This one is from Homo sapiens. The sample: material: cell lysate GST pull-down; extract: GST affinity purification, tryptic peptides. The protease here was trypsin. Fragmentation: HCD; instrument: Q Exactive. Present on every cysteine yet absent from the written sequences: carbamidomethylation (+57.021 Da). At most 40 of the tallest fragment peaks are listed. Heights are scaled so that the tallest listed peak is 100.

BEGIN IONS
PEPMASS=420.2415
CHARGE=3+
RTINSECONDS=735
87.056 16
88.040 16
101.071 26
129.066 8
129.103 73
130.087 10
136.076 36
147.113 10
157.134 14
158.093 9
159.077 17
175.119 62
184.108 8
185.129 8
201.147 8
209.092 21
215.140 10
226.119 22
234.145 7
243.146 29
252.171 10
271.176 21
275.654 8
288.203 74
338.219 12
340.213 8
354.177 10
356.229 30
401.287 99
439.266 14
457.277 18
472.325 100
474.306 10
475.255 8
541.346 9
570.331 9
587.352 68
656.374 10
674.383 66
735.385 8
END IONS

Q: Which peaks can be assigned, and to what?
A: 472.325 -> y4+, 401.287 -> y3+, 288.203 -> y2+, 587.352 -> y5+, 674.383 -> y6+, 175.119 -> y1+, 356.229 -> b3+, 243.146 -> b2+, 101.071 -> imm(Q), 226.119 -> b2-NH3+, 271.176 -> y2-NH3+, 457.277 -> b4+, 87.056 -> a1+, 439.266 -> b4-H2O+, 157.134 -> internal AI-CO, 338.219 -> b3-H2O+, 656.374 -> y6-H2O+, 215.140 -> internal IT, 570.331 -> y5-NH3+, 158.093 -> y1-NH3+, 185.129 -> internal AI, 201.147 -> y3++

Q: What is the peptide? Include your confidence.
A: NKITQSN(deam)AILR
Probability: 99%

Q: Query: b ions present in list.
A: b2, b3 and b4.

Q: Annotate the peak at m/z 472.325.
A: m/z 472.325 is y4+: the last 4 residues (AILR), charge 1+.

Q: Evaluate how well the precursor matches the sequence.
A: Calc. m/z 420.2420, error -1.1 ppm.